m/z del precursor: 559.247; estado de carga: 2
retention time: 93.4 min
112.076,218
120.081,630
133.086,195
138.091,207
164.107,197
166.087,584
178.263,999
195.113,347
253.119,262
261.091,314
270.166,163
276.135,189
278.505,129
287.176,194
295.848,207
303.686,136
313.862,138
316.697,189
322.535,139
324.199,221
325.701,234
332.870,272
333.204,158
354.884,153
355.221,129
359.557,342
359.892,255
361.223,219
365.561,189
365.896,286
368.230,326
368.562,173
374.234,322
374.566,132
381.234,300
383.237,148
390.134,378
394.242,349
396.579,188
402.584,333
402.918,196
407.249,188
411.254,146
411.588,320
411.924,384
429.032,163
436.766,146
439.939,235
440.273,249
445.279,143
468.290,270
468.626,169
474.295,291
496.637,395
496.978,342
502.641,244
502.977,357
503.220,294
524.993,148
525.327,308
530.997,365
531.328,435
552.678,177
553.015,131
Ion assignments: 120.08 [immonium F]; 166.09 [y1]; 253.12 [y2]; 261.09 [b2]; 390.13 [b3]; 503.22 [b4]
Best hit: MEELFQSSF
Confidence: 90%
Runners-up: n/a
Modified residues: none
Elemental formula: C50H72N10O17S
Matched intensity: 15%
Protein: DNA-dependent protein kinase catalytic subunit (PRKDC, P78527)
Location: 1774-1782
Protein's organism: Homo sapiens
Observed mass: 1116.479 Da

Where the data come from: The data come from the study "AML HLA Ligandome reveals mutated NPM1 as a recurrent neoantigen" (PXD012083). Origin (species): Homo sapiens. Sample details: clinical group: acute myeloid leukemia; extract: HLA-bound peptides (immunoprecipitation). No digest: the peptides were measured without adding a protease. The method of fragmentation was HCD.